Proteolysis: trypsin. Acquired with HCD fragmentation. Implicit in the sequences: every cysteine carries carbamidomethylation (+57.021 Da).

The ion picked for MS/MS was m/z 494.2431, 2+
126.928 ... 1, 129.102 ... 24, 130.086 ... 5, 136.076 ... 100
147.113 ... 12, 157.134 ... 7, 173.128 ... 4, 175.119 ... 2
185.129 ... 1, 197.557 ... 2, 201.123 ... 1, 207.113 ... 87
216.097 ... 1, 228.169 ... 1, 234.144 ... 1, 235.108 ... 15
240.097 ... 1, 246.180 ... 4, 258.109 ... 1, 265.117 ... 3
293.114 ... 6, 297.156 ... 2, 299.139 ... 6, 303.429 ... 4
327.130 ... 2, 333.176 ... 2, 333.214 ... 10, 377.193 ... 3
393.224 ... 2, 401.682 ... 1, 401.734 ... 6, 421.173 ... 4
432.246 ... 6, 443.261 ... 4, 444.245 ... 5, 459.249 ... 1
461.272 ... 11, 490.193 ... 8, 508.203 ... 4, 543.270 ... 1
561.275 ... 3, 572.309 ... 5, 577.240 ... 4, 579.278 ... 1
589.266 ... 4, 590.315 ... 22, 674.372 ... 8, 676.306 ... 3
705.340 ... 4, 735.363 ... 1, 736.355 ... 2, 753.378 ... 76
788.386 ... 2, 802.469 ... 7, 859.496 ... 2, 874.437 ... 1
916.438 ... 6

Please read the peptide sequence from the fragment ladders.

Converting the precursor at m/z 494.2431 (2+) to neutral mass gives 986.472 Da.

The y series goes from the C-terminus, and its starting value is water plus a proton (19.018):
y1 147.113: +128.095 = K
y2 246.180: +99.067 = V
y3 333.214: +87.034 = S
y4 461.272: +128.058 = Q
y5 590.315: +129.043 = E
y6 753.378: +163.063 = Y
y7 916.438: +163.060 = Y
Last y -> MH+ (whole peptide): 71.04 = A

The match is AYYEQSVK (calculated mass 986.471 Da).

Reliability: 99%
Peak identities: 129.102 y1-H2O | 130.086 y1-NH3 | 136.076 immonium Y | 147.113 y1 | 207.113 a2 | 216.097 int. QS | 228.169 y2-H2O | 235.108 b2 | 240.097 int. EQ-H2O | 246.180 y2 | 258.109 int. EQ | 265.117 int. YE-CO | 293.114 int. YE | 333.214 y3 | 377.193 y6^2 | 421.173 int. YEQ | 443.261 y4-H2O | 444.245 y4-NH3 | 461.272 y4 | 508.203 int. YEQS | 572.309 y5-H2O | 590.315 y5 | 735.363 y6-H2O | 736.355 y6-NH3 | 753.378 y6 | 916.438 y7